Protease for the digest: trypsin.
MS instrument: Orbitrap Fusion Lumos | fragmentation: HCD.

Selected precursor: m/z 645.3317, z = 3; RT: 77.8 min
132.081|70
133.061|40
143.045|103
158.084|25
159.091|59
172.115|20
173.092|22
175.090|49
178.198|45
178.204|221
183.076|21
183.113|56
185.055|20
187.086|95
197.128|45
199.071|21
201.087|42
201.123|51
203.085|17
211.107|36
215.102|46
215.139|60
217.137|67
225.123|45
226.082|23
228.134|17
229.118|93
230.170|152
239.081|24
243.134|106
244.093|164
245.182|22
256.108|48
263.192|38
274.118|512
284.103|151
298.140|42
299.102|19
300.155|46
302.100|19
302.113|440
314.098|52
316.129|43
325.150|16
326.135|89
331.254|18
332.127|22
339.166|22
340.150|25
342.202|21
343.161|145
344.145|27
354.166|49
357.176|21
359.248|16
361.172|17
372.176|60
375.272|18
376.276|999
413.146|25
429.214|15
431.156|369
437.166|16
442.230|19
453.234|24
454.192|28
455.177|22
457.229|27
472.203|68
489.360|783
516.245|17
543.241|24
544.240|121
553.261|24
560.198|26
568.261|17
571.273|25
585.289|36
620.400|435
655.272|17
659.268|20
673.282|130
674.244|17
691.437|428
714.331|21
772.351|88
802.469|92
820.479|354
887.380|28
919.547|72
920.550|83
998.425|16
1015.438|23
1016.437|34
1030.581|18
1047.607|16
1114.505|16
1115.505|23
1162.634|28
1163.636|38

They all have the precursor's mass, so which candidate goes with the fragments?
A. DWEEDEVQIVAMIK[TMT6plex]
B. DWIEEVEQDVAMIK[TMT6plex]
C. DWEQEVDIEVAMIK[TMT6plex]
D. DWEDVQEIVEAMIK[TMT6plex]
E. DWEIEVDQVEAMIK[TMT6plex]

Choice E, DWEIEVDQVEAMIK[TMT6plex].

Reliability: 99%
Annotated peaks: [(376.276, "y_1"), (489.360, "y_2"), (245.182, "y_2++"), (620.400, "y_3"), (691.437, "y_4"), (820.479, "y_5"), (919.547, "y_6"), (1047.607, "y_7"), (1162.634, "y_8"), (302.113, "b_2"), (431.156, "b_3"), (544.240, "b_4"), (673.282, "b_5"), (772.351, "b_6"), (887.380, "b_7"), (1015.438, "b_8"), (1114.505, "b_9"), (359.248, "y_1-NH3"), (802.469, "y_5-H2O"), (1030.581, "y_7-NH3"), (284.103, "b_2-H2O"), (413.146, "b_3-H2O"), (655.272, "b_5-H2O"), (274.118, "a_2"), (516.245, "a_4"), (173.092, "internal-EA-CO"), (175.090, "internal-AM-CO"), (183.076, "internal-EA-H2O"), (201.087, "internal-EA"), (201.123, "internal-EV-CO"), (203.085, "internal-AM"), (211.107, "internal-EV-H2O"), (215.102, "internal-VD"), (215.139, "internal-EI-CO"), (225.123, "internal-EI-H2O"), (228.134, "internal-QV"), (229.118, "internal-EV"), (243.134, "internal-EI"), (244.093, "internal-DQ"), (300.155, "internal-VEA"), (316.129, "internal-WE"), (326.135, "internal-EVD-H2O"), (332.127, "internal-EAM"), (339.166, "internal-QVE-H2O"), (342.202, "internal-IEV"), (343.161, "internal-VDQ"), (344.145, "internal-EVD"), (354.166, "internal-EIE-H2O"), (357.176, "internal-QVE"), (372.176, "internal-EIE"), (429.214, "internal-WEI"), (442.230, "internal-VDQV"), (457.229, "internal-IEVD"), (472.203, "internal-EVDQ"), (159.091, "W immonium"), (230.170, "tag ion"), (920.550, "y_6 isotope"), (1163.636, "y_8 isotope")]